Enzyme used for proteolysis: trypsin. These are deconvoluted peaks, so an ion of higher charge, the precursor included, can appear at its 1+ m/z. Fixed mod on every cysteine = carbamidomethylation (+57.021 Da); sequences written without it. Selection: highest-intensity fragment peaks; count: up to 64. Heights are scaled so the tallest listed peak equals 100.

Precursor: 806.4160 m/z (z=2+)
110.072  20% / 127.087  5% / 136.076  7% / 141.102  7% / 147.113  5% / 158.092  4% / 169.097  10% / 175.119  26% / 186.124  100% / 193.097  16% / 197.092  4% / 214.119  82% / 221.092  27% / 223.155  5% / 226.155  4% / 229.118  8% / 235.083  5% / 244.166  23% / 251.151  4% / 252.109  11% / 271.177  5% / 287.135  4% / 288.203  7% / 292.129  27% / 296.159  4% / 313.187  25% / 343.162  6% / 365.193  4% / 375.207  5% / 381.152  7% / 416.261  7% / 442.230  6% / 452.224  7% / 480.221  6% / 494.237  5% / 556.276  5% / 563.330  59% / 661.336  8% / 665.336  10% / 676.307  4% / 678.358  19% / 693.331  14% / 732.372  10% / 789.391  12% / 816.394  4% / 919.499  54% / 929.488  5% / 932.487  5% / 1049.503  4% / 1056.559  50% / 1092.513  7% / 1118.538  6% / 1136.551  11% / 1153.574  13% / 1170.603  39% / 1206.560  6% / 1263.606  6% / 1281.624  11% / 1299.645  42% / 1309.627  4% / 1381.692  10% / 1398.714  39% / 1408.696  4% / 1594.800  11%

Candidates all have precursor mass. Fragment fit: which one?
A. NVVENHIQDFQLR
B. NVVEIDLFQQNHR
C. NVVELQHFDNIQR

Answer: A
Matching b and y ions: 16 for A, 7 for B and 9 for C.

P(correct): 99%
Interpreted peaks: 175.119 (y(1)) | 288.203 (y(2)) | 416.261 (y(3)) | 563.330 (y(4)) | 678.358 (y(5)) | 919.499 (y(7)) | 1056.559 (y(8)) | 1170.603 (y(9)) | 1299.645 (y(10)) | 1398.714 (y(11)) | 214.119 (b(2)) | 313.187 (b(3)) | 442.230 (b(4)) | 556.276 (b(5)) | 693.331 (b(6)) | 1049.503 (b(9)) | 158.092 (y(1)-NH3) | 271.177 (y(2)-NH3) | 661.336 (y(5)-NH3) | 1153.574 (y(9)-NH3) | 1281.624 (y(10)-H2O) | 1381.692 (y(11)-NH3) | 197.092 (b(2)-NH3) | 296.159 (b(3)-NH3) | 676.307 (b(6)-NH3) | 789.391 (b(7)-NH3) | 186.124 (a(2)) | 665.336 (a(6)) | 223.155 (internal-HI-CO) | 229.118 (internal-VE) | 251.151 (internal-HI) | 252.109 (internal-NH) | 343.162 (internal-VEN) | 365.193 (internal-NHI) | 381.152 (internal-ENH) | 480.221 (internal-VENH) | 494.237 (internal-ENHI) | 110.072 (imm. H)